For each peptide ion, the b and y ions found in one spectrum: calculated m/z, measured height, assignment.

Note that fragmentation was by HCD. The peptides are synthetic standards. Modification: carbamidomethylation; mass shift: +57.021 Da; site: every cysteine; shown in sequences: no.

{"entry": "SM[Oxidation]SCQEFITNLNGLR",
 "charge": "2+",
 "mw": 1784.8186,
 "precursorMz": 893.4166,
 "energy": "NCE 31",
 "peaks": [[175.119,100,"y1"],[235.075,24,"b2"],[288.203,3,"y2"],[322.107,4,"b3"],[345.224,2,"y3"],[459.267,10,"y4"],[572.352,9,"y5"],[686.394,6,"y6"],[787.442,21,"y7"],[900.526,8,"y8"],[1047.595,9,"y9"],[1176.637,19,"y10"],[1304.696,9,"y11"]]}

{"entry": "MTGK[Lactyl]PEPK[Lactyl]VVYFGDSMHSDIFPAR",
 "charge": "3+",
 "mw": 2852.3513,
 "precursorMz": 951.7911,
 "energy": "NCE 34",
 "peaks": [[175.119,100,"y1"],[233.095,16,"b2"],[343.209,39,"y3"],[490.233,35,"b4"],[490.277,23,"y4"],[603.361,36,"y5"],[805.420,34,"y7"],[942.479,36,"y8"],[1069.522,35,"y18^2"],[1160.552,18,"y10"],[1182.570,16,"y20^2"],[1275.579,24,"y11"],[1332.600,49,"y12"],[1479.669,73,"y13"],[1642.732,59,"y14"],[1741.800,29,"y15"]]}

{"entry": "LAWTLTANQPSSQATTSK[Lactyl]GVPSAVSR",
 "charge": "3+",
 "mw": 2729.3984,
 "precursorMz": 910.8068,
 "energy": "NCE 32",
 "peaks": [[175.119,17,"y1"],[185.128,3,"b2"],[262.151,15,"y2"],[308.674,9,"y6^2"],[361.219,7,"y3"],[371.208,7,"b3"],[432.257,13,"y4"],[472.255,23,"b4"],[486.777,8,"y9^2"],[519.289,1,"y5"],[585.340,13,"b5"],[616.341,100,"y6"],[631.341,3,"y12^2"],[686.387,11,"b6"],[715.410,4,"y7"],[757.424,1,"b7"],[772.431,64,"y8"],[871.467,4,"b8"],[972.547,5,"y9"],[999.526,28,"b9"],[1059.579,24,"y10"],[1096.579,4,"b10"],[1160.627,20,"y11"],[1261.675,5,"y12"],[1278.651,1,"b25^2"],[1332.712,3,"y13"],[1460.770,1,"y14"],[1469.738,3,"b14"],[1634.834,2,"y16"]]}

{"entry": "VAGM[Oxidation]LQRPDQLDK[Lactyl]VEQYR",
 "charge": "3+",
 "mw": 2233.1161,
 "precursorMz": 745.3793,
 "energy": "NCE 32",
 "peaks": [[171.113,63,"b2"],[175.119,49,"y1"],[228.134,26,"b3"],[338.182,11,"y2"],[347.680,1,"y5^2"],[375.170,16,"b4"],[386.710,6,"b7^2"],[447.738,4,"y6^2"],[466.241,30,"y3"],[488.254,3,"b5"],[492.750,4,"b9^2"],[505.251,16,"y7^2"],[556.779,10,"b10^2"],[561.793,1,"y8^2"],[595.283,69,"y4"],[613.322,2,"b11^2"],[616.312,5,"b6"],[670.835,6,"b12^2"],[694.352,62,"y5"],[731.862,4,"y11^2"],[770.893,7,"b13^2"],[772.413,9,"b7"],[809.913,34,"y12^2"],[873.942,34,"y13^2"],[894.468,34,"y6"],[930.484,66,"y14^2"],[984.493,5,"b9"],[1004.002,18,"y15^2"],[1009.495,34,"y7"],[1032.513,100,"y16^2"],[1068.031,53,"y17^2"],[1112.552,4,"b10"],[1122.579,15,"y8"],[1225.636,7,"b11"],[1250.638,13,"y9"],[1340.663,3,"b12"],[1365.664,1,"y10"],[1462.717,11,"y11"]]}